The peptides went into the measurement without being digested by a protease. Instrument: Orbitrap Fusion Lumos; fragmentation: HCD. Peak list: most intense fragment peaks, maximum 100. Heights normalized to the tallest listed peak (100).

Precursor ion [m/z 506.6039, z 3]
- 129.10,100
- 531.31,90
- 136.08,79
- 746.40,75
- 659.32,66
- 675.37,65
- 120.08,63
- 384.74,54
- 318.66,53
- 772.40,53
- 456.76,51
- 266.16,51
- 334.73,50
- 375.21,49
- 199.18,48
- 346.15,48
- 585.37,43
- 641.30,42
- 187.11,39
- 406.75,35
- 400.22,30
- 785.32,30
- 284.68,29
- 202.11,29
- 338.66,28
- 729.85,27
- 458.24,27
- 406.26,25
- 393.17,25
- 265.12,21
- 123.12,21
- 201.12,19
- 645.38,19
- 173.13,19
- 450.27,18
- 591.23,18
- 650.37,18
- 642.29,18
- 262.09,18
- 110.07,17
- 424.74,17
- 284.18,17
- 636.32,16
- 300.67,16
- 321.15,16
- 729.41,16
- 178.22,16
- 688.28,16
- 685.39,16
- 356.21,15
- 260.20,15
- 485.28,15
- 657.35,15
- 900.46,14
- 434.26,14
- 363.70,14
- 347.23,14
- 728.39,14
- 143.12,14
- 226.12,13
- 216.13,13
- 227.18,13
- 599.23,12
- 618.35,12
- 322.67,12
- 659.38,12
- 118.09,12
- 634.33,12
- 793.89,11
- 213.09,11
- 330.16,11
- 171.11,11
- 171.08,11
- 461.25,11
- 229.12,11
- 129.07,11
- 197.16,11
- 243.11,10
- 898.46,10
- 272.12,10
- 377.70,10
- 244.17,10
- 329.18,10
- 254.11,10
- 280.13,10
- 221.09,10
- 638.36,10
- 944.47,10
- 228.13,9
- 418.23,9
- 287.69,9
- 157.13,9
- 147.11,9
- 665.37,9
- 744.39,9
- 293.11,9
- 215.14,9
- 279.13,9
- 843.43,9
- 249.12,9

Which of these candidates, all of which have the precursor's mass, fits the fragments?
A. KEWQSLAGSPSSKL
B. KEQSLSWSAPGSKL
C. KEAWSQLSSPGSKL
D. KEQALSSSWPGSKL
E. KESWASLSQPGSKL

KEWQSLAGSPSSKL (A). Counting the matched b and y ions gives 13 for A, 3 for B, 5 for C, 5 for D and 2 for E.

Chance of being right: 99%
Peak labels: 260.20 [y2]; 347.23 [y3]; 434.26 [y4]; 531.31 [y5]; 266.16 [y5(2+)]; 618.35 [y6]; 675.37 [y7]; 746.40 [y8]; 659.32 [b5]; 330.16 [b5(2+)]; 772.40 [b6]; 843.43 [b7]; 900.46 [b8]; 300.67 [y6-H2O(2+)]; 657.35 [y7-H2O]; 329.18 [y7-H2O(2+)]; 728.39 [y8-H2O]; 641.30 [b5-H2O]; 642.29 [b5-NH3]; 321.15 [b5-H2O(2+)]; 377.70 [b6-H2O(2+)]; 254.11 [int. SPS-H2O]; 272.12 [int. SPS]; 400.22 [int. QSLA]